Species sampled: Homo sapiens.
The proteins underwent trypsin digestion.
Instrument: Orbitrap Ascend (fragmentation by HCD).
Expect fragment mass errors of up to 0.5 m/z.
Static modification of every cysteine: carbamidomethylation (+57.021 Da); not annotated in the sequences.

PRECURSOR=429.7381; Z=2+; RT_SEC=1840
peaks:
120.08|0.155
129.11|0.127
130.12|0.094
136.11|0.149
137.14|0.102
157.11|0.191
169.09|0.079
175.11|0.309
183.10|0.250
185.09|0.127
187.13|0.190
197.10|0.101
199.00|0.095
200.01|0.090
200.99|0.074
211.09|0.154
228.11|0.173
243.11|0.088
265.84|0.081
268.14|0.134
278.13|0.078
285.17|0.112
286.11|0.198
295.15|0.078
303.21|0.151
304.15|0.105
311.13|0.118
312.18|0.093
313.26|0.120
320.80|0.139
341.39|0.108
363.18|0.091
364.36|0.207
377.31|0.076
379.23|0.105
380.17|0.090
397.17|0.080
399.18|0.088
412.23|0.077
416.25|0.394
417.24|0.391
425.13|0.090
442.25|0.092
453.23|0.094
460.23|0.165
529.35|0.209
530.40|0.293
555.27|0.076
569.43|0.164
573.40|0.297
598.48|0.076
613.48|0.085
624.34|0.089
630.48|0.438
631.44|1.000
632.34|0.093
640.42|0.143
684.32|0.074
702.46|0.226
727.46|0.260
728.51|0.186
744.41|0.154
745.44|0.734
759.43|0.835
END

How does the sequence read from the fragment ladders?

The precursor ion at m/z 429.7381 carries charge 2+, so its neutral mass is 857.462 Da.

We read the y series from the C-terminus, starting from water plus a proton (19.018):
y ion 185.09: +166.07 = a gap, not read here
y ion 313.26: +128.17 = K/Q
y ion 460.23: +146.97 = F
y ion 573.40: +113.17 = L/I
y ion 702.46: +129.06 = E
y ion 759.43: +56.97 = G
What remains between the final y ion and the whole peptide (MH+)? 99.04 = V

In the b series, reading runs from the N-terminus and begins at a proton (1.007):
b ion 157.11: +156.10 = a mass that would fit R, or G + V
b ion 286.11: +129.00 = E
b ion 399.18: +113.07 = L/I
Taking water and the last b ion from MH+ leaves 441.28 = a gap, not read here

Putting the steps together: VGELF(K/Q)[gap 166.07]. This is not a full sequence. Mass does not tell L from I, so L stands for either.

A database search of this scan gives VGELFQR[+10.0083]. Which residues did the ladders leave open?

166.07 = R[+10.0083] (calculated 166.109)
Total: 857.463 Da calculated, 857.462 Da from the precursor.

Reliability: high, 99%
Labelled peaks: 120.08 (imm. F); 129.11 (a2); 157.11 (b2); 185.09 (y1); 268.14 (b3-H2O); 286.11 (b3); 295.15 (y2-H2O); 313.26 (y2); 399.18 (b4); 442.25 (y3-H2O); 460.23 (y3); 555.27 (y4-H2O); 573.40 (y4); 684.32 (y5-H2O); 702.46 (y5); 759.43 (y6)